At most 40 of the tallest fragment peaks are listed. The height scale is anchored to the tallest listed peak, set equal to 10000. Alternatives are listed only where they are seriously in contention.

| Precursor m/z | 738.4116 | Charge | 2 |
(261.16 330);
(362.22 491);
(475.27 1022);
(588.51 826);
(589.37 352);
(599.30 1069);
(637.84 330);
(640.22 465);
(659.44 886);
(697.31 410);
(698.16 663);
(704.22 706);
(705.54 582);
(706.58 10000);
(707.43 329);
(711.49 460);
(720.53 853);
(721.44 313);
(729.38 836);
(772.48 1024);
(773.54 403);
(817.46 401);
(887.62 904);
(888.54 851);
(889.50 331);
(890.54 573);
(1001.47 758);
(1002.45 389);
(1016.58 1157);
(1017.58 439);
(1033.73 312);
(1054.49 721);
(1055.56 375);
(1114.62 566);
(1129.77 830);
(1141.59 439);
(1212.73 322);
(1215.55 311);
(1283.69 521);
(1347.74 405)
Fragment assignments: y3 +GGK 261.16; y4 +T 362.22; y5 +L 475.27; y6 +I 588.51; y7 +A 659.44; y8 +L 772.48; y9 +D 887.62; y10 +E 1016.58; y11 +L 1129.77; y13 +AM[+15.9949] 1347.74; b6 704.22; b7 +L 817.46; b9 +AI 1001.47; b10 +L 1114.62; b11 +T 1215.55; b11-H2O++ 599.30; prec-H2O++ 729.38; y8 isotope 773.54; b9 isotope 1002.45; y10 isotope 1017.58
Likeliest peptide: KAM[+15.9949]LEDLAILTGGK (tentative) / KAM[+15.9949]LEDIAILTGGK (tentative)
Precursor neutral mass: 1474.809 Da

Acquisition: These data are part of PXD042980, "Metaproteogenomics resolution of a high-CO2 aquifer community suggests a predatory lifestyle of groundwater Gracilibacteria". Protein digestion was performed with trypsin. Acquired on LTQ Orbitrap Elite with CID. Expect fragment mass errors of up to 0.5 m/z.